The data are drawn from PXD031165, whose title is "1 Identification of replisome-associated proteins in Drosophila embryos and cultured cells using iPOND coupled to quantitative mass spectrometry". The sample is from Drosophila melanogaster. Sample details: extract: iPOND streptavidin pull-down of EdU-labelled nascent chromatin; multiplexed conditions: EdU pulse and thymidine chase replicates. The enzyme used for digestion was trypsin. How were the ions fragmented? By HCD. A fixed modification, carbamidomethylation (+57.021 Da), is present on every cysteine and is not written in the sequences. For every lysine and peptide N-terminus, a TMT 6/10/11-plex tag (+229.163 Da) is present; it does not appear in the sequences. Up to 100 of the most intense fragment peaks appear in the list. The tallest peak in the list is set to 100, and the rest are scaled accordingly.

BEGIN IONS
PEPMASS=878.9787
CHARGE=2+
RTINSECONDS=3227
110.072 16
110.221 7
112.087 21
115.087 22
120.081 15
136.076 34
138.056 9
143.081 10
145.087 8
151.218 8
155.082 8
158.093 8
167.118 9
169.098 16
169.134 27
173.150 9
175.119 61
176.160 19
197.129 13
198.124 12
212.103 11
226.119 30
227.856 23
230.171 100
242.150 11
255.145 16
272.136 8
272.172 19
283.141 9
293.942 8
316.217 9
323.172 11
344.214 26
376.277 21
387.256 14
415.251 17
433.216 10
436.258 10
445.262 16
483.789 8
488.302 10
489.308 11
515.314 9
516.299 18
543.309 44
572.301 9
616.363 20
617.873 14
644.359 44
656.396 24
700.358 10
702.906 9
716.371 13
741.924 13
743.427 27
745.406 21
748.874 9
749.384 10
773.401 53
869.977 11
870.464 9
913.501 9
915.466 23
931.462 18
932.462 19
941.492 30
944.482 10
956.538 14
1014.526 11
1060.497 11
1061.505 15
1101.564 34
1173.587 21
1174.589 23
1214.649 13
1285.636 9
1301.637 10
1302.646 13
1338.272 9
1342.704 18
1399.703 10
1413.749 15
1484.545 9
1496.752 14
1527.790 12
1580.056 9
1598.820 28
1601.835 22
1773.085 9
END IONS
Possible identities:
1. NAQLSVGGPAISSGNR - confident
Mods: only the fixed ones | Calculated monoisotopic mass: 1755.9430 Da | Mass error: -0.1 ppm | Cleavages seen: 9 of 15 | Neutral mass: 1755.943 Da | Order not fixed by the main ion series: P9-S12, S13-N15
Ion assignments:
y(1) +R 175.12
y(4) +SGN 433.22
y(10) 915.47
y(11) +V 1014.53
y(12) +S 1101.56
y(13) +L 1214.65
y(14) +Q 1342.70
y(15) +A 1413.75
b(1) +N 344.21
b(2) +A 415.25
b(3) +Q 543.31
b(4) +L 656.40
b(5) +S 743.43
b(8) +VGG 956.54
y(1)-NH3 158.09
y(2)-NH3 272.14
a(1) 316.22
a(2) 387.26
a(3) 515.31
p-H2O(2+) 869.98
p-NH3(2+) 870.46
internal-GGP 212.10
internal-GPA 226.12
internal-GGPA 283.14
immonium R-NH3 112.09
cleaved tag 230.17